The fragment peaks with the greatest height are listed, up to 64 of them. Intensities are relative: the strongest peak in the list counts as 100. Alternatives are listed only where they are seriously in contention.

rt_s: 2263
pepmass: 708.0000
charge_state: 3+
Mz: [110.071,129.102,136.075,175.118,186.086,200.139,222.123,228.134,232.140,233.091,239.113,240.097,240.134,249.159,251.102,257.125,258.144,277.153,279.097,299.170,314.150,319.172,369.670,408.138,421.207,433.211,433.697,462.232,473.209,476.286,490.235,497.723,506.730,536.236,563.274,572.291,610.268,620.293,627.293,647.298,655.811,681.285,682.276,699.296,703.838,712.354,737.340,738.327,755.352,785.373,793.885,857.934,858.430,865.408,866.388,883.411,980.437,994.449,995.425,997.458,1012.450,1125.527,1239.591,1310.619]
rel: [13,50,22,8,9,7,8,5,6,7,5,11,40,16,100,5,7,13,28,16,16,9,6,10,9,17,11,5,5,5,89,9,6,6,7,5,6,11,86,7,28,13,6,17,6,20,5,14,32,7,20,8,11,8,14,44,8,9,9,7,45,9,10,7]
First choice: DYEKYLANIEQQHGNSGR - very high, 99%
Mods: none
Chemical formula: C90H136N28O32
Monoisotopic mass: 2120.9875 Da
Taxon: Homo sapiens
Marked peaks:
- 110.071: imm(H)
- 136.075: imm(Y)
- 175.118: y1
- 186.086: internal-AN
- 200.139: internal-NI-CO
- 228.134: internal-NI
- 232.140: y2
- 240.134: internal-EK-H2O
- 249.159: internal-YL-CO
- 251.102: a2
- 257.125: internal-QQ
- 258.144: internal-EK
- 277.153: internal-YL
- 279.097: b2
- 299.170: internal-LAN
- 314.150: y6(2+)
- 319.172: y3
- 369.670: y7-NH3(2+)
- 408.138: b3
- 421.207: internal-YEK
- 433.211: y4
- 433.697: b7-NH3(2+)
- 462.232: internal-YLAN
- 473.209: y5-NH3
- 476.286: internal-KYLA
- 490.235: y5
- 497.723: y9-H2O(2+)
- 506.730: y9(2+)
- 536.236: b4
- 563.274: y10(2+)
- 572.291: y15(3+)
- 610.268: y6-NH3
- 620.293: b10(2+)
- 627.293: y6
- 647.298: y12-NH3(2+)
- 655.811: y12(2+)
- 681.285: b5-H2O
- 682.276: b5-NH3
- 699.296: b5
- 703.838: y13-NH3(2+)
- 712.354: y13(2+)
- 737.340: y7-H2O
- 738.327: y7-NH3
- 755.352: y7
- 785.373: y14-NH3(2+)
- 793.885: y14(2+)
- 857.934: y15(2+)
- 858.430: y15(2+) M+1
- 865.408: b7-H2O
- 866.388: b7-NH3
- 883.411: b7
- 980.437: b8-NH3
- 994.449: y9-H2O
- 995.425: y9-NH3
- 997.458: b8
- 1012.450: y9
- 1125.527: y10
- 1239.591: b10
- 1310.619: y12

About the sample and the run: Origin (species): Homo sapiens. Proteins were cut into peptides with trypsin. Peptides were fragmented with HCD.